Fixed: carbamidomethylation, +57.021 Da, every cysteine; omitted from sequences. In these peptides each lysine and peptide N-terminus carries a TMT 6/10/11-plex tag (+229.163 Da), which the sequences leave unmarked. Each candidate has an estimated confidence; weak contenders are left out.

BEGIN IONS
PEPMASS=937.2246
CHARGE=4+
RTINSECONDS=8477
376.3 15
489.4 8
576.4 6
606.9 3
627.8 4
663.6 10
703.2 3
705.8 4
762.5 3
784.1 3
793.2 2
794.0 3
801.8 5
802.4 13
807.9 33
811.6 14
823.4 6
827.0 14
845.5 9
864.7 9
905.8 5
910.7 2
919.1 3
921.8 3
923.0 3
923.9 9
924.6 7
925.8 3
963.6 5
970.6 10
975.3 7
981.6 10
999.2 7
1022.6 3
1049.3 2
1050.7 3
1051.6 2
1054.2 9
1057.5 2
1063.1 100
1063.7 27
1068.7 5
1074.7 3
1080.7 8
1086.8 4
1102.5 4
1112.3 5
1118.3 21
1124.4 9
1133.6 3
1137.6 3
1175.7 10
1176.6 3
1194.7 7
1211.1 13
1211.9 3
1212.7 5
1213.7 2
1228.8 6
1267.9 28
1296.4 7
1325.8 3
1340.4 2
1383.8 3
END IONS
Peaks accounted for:
mz,ion
376.3,y1+ +K
489.4,y2+ +L
576.4,y3+ +S
823.4,y5+ +CS
924.6,y6+ +T
981.6,y7+ +G
1068.7,y8+ +S
1212.7,y10+ +GS
606.9,y10++
1325.8,y11+ +L
811.6,y14++ +PQA
762.5,b12++
827.0,b13++ +E
970.6,b16++ +SEA
999.2,b17++ +G
1063.1,b18++ +Q
1175.7,b20++ +PQ
1211.1,b21++ +A
1267.9,b22++ +L
1296.4,b23++ +G
963.6,y7-H2O+
1050.7,y8-H2O+
1137.6,y9-H2O+
1194.7,y10-H2O+
1054.2,b18-H2O++
845.5,a6+
663.6,y4+ or y11++
1213.7,y10+ M+1
ID: VMSNLVEHN(+0.98)GVLESEAGQPQALGSSGTCSSLK
How sure: 80%
Not ruled out: VMSN(+0.98)LVEHNGVLESEAGQPQALGSSGTCSSLK - 15%
From protein: Ribosomal RNA processing protein 1 homolog B (RRP1B, Q14684) | Protein's organism: Homo sapiens | Neutral mass: 3744.869 Da

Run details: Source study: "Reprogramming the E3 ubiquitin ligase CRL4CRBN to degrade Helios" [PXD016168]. Organism: Homo sapiens. Sample details: run type: fraction series; strain: Jurkat; material: cells; health: T-cell acute lymphoblastic leukemia cell line; time: 4 hours; tmt channels: vehicle (DMSO) x3, ALV1 1 µM, ALV2 1 µM; fraction: 12. Protease: trypsin. Setup: Orbitrap Fusion Lumos, CID. MS2 resolution: low (0.5 m/z tolerance).